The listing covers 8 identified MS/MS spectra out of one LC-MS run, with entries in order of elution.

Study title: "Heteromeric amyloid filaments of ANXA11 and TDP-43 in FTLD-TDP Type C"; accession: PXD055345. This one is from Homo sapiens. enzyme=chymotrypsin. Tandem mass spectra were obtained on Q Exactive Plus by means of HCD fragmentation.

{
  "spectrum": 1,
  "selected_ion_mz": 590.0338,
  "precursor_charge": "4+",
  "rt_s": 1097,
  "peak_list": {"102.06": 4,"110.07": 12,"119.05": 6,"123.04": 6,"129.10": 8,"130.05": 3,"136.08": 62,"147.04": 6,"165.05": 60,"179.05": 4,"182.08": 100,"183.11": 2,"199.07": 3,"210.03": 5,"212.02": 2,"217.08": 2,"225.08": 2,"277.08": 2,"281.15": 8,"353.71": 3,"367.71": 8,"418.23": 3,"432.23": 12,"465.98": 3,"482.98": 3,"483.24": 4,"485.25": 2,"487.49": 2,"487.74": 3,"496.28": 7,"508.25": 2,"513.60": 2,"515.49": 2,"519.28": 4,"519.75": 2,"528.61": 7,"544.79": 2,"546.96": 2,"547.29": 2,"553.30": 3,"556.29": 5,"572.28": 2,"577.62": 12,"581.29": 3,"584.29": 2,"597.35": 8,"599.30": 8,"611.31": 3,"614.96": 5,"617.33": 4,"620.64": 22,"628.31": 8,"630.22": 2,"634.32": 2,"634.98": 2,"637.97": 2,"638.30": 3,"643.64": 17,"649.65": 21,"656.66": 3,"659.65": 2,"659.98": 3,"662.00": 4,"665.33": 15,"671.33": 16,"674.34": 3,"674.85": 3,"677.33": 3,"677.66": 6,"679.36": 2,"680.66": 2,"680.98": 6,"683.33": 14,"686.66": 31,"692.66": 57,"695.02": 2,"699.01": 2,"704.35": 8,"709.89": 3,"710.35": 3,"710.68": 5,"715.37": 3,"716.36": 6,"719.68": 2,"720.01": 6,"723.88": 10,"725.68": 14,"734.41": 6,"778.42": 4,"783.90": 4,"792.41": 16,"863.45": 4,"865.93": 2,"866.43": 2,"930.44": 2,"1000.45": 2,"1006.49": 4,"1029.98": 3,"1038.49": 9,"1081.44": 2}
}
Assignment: RVQVNHEKNQNVHM(ox)ESEVY selected as M+1 - 0.99
Modifications: oxidation on M14
Formula: C98H154N32O34S
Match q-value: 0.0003
Taxon: Homo sapiens
Matched peaks: 102.06 [immonium E], 110.07 [immonium H], 136.08 [immonium Y], 182.08 [y1], 199.07 [internal-ES-18], 217.08 [internal-ES], 277.08 [internal-M(ox)E], 281.15 [y2], 367.71 [b6^2], 432.23 [b7^2], 485.25 [internal-KNQN], 496.28 [b8^2], 528.61 [b13^3], 544.79 [b9-17^2], 553.30 [b9^2], 577.62 [b14^3], 597.35 [b5], 617.33 [b10^2], 620.64 [b15^3], 649.65 [b16^3], 674.34 [b11^2], 692.66 [b17^3], 715.37 [b12-17^2], 723.88 [b12^2], 725.68 [b18^3], 734.41 [b6], 783.90 [b13-17^2], 792.41 [b13^2], 863.45 [b7], 865.93 [b14^2], 866.43 [b14^2 13C], 930.44 [b15^2], 1029.98 [b17-17^2], 1038.49 [b17^2]

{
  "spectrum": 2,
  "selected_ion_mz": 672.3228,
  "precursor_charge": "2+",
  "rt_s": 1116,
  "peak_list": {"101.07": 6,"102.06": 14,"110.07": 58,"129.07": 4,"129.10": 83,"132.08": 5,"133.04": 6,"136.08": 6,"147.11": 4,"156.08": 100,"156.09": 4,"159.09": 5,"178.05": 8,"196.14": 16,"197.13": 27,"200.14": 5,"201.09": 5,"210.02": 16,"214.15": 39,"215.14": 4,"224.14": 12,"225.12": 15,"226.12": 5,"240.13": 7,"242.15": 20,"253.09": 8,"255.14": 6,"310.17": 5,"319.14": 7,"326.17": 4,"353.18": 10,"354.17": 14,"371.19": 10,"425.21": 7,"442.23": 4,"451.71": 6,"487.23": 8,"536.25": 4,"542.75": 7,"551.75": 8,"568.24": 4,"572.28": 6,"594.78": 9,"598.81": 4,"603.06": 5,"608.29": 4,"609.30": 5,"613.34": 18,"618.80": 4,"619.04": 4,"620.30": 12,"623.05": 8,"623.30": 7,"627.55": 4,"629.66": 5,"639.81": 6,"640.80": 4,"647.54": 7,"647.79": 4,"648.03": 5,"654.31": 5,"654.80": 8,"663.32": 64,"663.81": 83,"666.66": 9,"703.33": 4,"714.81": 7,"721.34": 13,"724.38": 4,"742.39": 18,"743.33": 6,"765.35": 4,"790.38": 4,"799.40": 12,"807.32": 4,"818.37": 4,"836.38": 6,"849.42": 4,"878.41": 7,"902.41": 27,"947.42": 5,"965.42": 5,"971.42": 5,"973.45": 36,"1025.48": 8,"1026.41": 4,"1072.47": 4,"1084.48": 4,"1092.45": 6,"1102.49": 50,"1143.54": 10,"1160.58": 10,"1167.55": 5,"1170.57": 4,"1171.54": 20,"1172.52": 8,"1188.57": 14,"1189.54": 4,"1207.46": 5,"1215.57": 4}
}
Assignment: QLEAC(cam)ETRTVH - 0.99
Modifications: carbamidomethylation on C5
Formula: C54H90N18O20S
Precursor error: +0.8 ppm
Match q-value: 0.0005
Taxon: Homo sapiens
Matched peaks: 101.07 [a1], 102.06 [immonium E], 110.07 [immonium H], 133.04 [immonium C(cam)], 156.08 [y1], 201.09 [internal-EA], 214.15 [a2], 224.14 [b2-18], 225.12 [b2-17], 242.15 [b2], 255.14 [y2], 353.18 [b3-18], 354.17 [b3-17], 371.19 [b3], 442.23 [b4], 451.71 [y7^2], 487.23 [y8^2], 536.25 [b9-18^2], 542.75 [y9-18^2], 551.75 [y9^2], 594.78 [b10^2], 608.29 [y10^2], 613.34 [y5], 663.32 [parent-18^2], 663.81 [parent-17^2], 724.38 [y6-18], 742.39 [y6], 902.41 [y7], 971.42 [b8-17], 973.45 [y8], 1072.47 [b9-17], 1084.48 [y9-18], 1102.49 [y9], 1160.58 [a10], 1170.57 [b10-18], 1171.54 [b10-17], 1188.57 [b10], 1215.57 [y10]

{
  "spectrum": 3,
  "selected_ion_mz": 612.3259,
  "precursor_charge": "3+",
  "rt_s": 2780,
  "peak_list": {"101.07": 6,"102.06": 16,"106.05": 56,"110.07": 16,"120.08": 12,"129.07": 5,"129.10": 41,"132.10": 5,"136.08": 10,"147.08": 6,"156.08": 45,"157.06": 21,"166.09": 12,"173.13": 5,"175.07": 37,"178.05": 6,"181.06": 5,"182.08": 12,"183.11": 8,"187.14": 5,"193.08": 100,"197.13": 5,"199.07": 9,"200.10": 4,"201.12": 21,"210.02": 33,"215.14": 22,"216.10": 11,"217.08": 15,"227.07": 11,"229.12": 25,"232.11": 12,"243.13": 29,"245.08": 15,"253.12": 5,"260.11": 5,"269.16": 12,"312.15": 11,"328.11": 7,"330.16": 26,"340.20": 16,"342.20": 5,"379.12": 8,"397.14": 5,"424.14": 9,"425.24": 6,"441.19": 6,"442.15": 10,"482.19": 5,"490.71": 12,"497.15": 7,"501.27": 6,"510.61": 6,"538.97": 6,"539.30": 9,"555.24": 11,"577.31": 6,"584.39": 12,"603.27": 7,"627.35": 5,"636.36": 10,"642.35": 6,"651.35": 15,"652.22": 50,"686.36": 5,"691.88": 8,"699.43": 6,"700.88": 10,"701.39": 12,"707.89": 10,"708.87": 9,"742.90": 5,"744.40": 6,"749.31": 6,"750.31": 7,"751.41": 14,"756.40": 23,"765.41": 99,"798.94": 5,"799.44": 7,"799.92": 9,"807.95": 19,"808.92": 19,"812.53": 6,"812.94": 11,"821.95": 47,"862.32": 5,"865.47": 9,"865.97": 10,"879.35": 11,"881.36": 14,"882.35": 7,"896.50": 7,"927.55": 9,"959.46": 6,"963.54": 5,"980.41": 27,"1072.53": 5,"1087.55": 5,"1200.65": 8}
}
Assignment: LDTLKKLN(deam)KTDEEISS - 0.98
Modifications: deamidation on N8
Formula: C78H135N19O31
Precursor error: -0.7 ppm
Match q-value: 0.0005
Taxon: Homo sapiens
Matched peaks: 102.06 [immonium E], 106.05 [y1], 175.07 [y2-18], 193.08 [y2], 201.12 [a2], 229.12 [b2], 312.15 [b3-18], 330.16 [b3], 425.24 [b4-18], 627.35 [b11-18^2], 636.36 [b11^2], 691.88 [b12-18^2], 699.43 [b6], 700.88 [b12^2], 701.39 [b12^2 13C], 744.40 [y13-18^2], 756.40 [b13-18^2], 765.41 [b13^2], 812.53 [b7], 812.94 [b14-18^2], 821.95 [b14^2], 865.47 [b15^2], 865.97 [b15^2 13C], 927.55 [b8]

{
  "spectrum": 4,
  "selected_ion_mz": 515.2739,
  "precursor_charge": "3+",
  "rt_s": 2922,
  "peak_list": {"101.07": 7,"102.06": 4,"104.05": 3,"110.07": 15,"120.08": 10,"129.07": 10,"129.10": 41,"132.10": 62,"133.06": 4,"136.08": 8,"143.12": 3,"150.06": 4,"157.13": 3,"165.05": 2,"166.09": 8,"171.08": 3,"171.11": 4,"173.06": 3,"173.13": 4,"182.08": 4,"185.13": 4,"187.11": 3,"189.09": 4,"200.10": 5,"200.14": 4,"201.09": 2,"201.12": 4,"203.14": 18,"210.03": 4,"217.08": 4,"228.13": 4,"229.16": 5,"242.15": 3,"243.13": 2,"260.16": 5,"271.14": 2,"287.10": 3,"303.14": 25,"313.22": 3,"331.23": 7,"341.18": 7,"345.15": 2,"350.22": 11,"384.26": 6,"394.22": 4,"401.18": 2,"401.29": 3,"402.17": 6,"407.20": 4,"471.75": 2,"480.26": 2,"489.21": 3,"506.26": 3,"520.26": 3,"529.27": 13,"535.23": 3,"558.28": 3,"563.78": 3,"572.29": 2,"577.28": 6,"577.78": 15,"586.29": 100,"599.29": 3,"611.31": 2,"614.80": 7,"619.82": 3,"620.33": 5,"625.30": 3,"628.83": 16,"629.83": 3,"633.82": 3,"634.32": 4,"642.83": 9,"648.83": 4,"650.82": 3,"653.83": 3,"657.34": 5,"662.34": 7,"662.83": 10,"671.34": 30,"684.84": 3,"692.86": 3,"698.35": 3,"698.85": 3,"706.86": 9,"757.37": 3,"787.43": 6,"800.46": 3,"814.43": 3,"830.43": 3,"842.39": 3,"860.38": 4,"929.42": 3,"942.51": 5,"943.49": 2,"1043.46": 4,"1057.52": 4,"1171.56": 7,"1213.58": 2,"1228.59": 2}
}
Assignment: KSLERAEAGDNLGAL - 0.99
Modifications: none
Formula: C64H110N20O24
Precursor error: -0.2 ppm
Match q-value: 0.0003
Taxon: Homo sapiens
Matched peaks: 101.07 [internal-AG-28], 102.06 [immonium E], 129.07 [internal-AG], 132.10 [y1], 143.12 [internal-LG-28], 171.11 [internal-LG], 173.06 [internal-GD], 173.13 [internal-SL-28], 185.13 [y2-18], 200.14 [internal-NL-28], 201.09 [internal-AE], 201.12 [internal-SL], 203.14 [y2], 228.13 [internal-NL], 242.15 [y3-18], 243.13 [internal-LE], 260.16 [y3], 287.10 [internal-GDN], 471.75 [b9^2], 520.26 [b10-18^2], 529.27 [b10^2], 577.28 [b11-18^2], 577.78 [b11-17^2], 586.29 [b11^2], 599.29 [y12-18^2], 633.82 [b12-18^2], 634.32 [b12-17^2], 642.83 [b12^2], 662.34 [b13-18^2], 662.83 [b13-17^2], 671.34 [b13^2], 698.35 [b14-17^2], 698.85 [b14-17^2 13C], 706.86 [b14^2], 842.39 [y9-17], 942.51 [b9], 1057.52 [b10], 1171.56 [b11]

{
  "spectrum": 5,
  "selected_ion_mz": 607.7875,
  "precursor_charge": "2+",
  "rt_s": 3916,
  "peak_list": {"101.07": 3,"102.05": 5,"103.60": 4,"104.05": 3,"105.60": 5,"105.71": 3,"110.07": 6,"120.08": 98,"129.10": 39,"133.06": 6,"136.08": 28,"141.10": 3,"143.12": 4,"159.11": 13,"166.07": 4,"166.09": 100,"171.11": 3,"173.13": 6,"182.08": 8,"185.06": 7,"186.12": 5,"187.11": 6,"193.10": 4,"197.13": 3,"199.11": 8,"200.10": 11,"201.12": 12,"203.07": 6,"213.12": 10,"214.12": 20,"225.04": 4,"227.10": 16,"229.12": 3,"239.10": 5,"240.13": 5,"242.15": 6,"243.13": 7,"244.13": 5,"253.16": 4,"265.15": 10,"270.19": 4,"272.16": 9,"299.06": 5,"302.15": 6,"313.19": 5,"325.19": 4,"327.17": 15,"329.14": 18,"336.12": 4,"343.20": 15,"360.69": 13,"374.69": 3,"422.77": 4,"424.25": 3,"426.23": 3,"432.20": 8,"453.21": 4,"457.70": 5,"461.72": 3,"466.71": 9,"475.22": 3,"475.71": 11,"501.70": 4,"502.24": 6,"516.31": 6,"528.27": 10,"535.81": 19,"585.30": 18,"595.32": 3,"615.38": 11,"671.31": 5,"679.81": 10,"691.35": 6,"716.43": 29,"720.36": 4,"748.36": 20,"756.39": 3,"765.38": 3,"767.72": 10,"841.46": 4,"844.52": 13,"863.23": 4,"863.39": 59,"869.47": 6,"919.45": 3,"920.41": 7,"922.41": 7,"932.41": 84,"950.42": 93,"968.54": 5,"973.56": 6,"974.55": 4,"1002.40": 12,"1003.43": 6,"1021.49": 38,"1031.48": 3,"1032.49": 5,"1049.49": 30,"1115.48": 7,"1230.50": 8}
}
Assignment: IREEGYDSVF - 0.99
Modifications: none
Formula: C54H79N13O19
Precursor error: -0.9 ppm
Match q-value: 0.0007
Taxon: Homo sapiens
Matched peaks: 102.05 [immonium E], 120.08 [immonium F], 136.08 [immonium Y], 159.11 [internal-SV-28], 166.09 [y1], 185.06 [internal-DS-18], 187.11 [internal-SV], 203.07 [internal-DS], 253.16 [b2-17], 265.15 [y2], 270.19 [b2], 336.12 [internal-GYD], 374.69 [b6^2], 432.20 [b7^2], 466.71 [b8-18^2], 475.71 [b8^2], 528.27 [b4], 585.30 [b5], 748.36 [b6], 863.39 [b7], 932.41 [b8-18], 950.42 [b8], 1021.49 [a9], 1031.48 [b9-18], 1049.49 [b9]

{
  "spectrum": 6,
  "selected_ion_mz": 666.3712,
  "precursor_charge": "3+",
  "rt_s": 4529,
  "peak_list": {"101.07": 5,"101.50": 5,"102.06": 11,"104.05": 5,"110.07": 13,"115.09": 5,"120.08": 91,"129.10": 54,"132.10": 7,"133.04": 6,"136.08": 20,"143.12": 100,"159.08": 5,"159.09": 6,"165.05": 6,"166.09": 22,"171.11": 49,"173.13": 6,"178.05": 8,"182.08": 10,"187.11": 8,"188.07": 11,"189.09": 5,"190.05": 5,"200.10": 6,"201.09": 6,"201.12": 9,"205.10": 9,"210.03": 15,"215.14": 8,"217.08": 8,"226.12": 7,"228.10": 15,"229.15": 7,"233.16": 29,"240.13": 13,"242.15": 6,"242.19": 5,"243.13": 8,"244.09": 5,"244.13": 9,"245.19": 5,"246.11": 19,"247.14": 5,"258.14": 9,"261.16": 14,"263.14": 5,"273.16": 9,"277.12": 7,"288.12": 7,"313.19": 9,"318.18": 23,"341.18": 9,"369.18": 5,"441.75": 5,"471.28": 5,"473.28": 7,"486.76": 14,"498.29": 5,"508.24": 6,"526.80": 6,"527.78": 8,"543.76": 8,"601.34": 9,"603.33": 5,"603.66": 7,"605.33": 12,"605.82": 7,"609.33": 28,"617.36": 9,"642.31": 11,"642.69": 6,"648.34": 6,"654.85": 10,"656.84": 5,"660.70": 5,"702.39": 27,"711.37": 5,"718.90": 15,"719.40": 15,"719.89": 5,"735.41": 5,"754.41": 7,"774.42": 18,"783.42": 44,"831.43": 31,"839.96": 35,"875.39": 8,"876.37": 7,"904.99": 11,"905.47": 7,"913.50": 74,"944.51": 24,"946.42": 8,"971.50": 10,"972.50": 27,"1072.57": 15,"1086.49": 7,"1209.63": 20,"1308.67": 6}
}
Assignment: AVFIEKVHQLETQNRAL selected as M+1 - 0.99
Modifications: none
Formula: C89H146N26O26
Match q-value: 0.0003
Taxon: Homo sapiens
Matched peaks: 101.07 [immonium Q], 102.06 [immonium E], 110.07 [immonium H], 120.08 [immonium F], 132.10 [y1], 143.12 [a2], 171.11 [b2], 215.14 [internal-IE-28], 233.16 [internal-FI-28], 240.13 [internal-EK-18], 242.15 [internal-QL], 243.13 [internal-IE], 247.14 [internal-VF], 258.14 [internal-EK], 261.16 [internal-FI], 318.18 [b3], 473.28 [y4], 526.80 [b9^2], 527.78 [y9-18^2], 601.34 [y5], 609.33 [y15^3], 654.85 [y11^2], 702.39 [y6], 718.90 [y12^2], 719.40 [y12^2 13C], 774.42 [y13-18^2], 783.42 [y13^2], 831.43 [y7], 839.96 [y14^2], 913.50 [y15^2], 944.51 [y8], 1072.57 [y9], 1209.63 [y10]

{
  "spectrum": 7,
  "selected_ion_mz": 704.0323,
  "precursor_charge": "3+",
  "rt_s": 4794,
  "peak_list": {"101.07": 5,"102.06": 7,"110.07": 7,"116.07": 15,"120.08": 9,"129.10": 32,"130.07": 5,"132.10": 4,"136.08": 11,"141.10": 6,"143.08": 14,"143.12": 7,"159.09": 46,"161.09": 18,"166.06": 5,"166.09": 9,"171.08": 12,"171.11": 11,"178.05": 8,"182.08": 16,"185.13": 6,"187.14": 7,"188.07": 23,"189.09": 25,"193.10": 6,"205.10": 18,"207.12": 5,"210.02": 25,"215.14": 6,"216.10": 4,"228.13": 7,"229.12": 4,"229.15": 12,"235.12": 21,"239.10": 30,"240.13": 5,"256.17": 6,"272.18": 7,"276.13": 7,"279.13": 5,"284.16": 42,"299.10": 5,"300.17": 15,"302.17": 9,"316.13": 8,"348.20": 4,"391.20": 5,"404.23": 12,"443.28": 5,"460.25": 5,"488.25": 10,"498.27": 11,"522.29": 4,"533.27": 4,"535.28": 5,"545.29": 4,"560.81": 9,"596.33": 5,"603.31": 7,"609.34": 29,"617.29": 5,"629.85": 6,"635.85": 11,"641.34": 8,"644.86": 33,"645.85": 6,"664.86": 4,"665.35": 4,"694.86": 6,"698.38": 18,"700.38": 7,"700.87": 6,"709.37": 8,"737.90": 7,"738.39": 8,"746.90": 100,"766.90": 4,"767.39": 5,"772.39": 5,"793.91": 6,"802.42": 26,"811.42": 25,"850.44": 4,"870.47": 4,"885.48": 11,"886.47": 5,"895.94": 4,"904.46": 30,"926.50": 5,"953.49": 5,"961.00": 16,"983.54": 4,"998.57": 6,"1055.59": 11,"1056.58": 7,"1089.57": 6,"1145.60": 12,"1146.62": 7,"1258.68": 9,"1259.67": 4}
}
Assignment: STLWEPHITQRQVEKAW selected as M+1 - 0.99
Modifications: none
Formula: C96H145N27O27
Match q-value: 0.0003
Taxon: Homo sapiens
Matched peaks: 101.07 [immonium Q], 102.06 [immonium E], 110.07 [immonium H], 159.09 [immonium W], 161.09 [a2], 171.08 [b2-18], 187.14 [internal-TL-28], 189.09 [b2], 205.10 [y1], 207.12 [internal-PH-28], 215.14 [internal-TL], 228.13 [internal-QV], 229.12 [internal-VE], 235.12 [internal-PH], 272.18 [internal-LW-28], 276.13 [y2], 284.16 [b3-18], 300.17 [internal-LW], 302.17 [b3], 316.13 [internal-WE], 348.20 [internal-PHI], 404.23 [y3], 460.25 [a4], 488.25 [b4], 533.27 [y4], 603.31 [y14^3], 617.29 [b5], 629.85 [y10^2], 698.38 [y11^2], 737.90 [y12-18^2], 738.39 [y12-17^2], 746.90 [y12^2], 802.42 [y13-18^2], 811.42 [y13^2], 904.46 [y14^2], 961.00 [y15^2], 1145.60 [y9], 1258.68 [y10]

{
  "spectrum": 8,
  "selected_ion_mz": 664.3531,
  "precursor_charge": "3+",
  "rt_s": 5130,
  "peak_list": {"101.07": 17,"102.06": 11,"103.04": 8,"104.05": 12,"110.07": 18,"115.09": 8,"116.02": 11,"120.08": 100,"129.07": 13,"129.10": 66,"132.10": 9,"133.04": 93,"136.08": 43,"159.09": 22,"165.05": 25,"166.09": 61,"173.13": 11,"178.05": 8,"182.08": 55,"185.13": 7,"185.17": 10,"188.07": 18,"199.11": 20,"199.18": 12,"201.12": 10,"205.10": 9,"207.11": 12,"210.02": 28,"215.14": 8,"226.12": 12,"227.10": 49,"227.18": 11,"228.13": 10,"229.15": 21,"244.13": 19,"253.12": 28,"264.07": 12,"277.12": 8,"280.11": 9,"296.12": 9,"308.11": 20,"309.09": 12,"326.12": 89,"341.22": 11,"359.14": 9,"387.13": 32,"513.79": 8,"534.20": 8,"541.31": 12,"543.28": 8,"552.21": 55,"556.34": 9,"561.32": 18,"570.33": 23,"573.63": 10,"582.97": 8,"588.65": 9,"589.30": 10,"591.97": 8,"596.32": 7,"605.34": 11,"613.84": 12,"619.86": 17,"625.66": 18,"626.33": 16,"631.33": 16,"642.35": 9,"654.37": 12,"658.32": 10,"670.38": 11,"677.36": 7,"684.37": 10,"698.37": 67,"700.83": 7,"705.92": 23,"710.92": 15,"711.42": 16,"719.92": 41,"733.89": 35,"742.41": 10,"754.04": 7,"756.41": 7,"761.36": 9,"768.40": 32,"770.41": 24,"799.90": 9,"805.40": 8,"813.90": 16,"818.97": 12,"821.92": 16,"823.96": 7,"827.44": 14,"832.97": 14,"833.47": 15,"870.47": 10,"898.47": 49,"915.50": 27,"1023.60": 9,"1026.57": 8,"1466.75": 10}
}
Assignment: IREAATQGAKIVSLPEC(cam)F selected as M+1 - 0.99
Modifications: carbamidomethylation on C17
Formula: C87H144N24O27S
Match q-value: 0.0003
Taxon: Homo sapiens
Matched peaks: 101.07 [immonium Q], 102.06 [immonium E], 120.08 [immonium F], 133.04 [immonium C(cam)], 166.09 [y1], 226.12 [internal-AAT-18], 244.13 [internal-AAT], 308.11 [y2-18], 326.12 [y2], 387.13 [internal-PEC(cam)], 513.79 [b10^2], 534.20 [y4-18], 541.31 [b5], 552.21 [y4], 561.32 [b11-18^2], 570.33 [b11^2], 619.86 [b12^2], 642.35 [b6], 654.37 [b13-18^2], 710.92 [b14-18^2], 711.42 [b14-18^2 13C], 719.92 [b14^2], 770.41 [b7], 823.96 [b16-18^2], 827.44 [b8], 832.97 [b16^2], 833.47 [b16^2 13C], 898.47 [b9], 1026.57 [b10]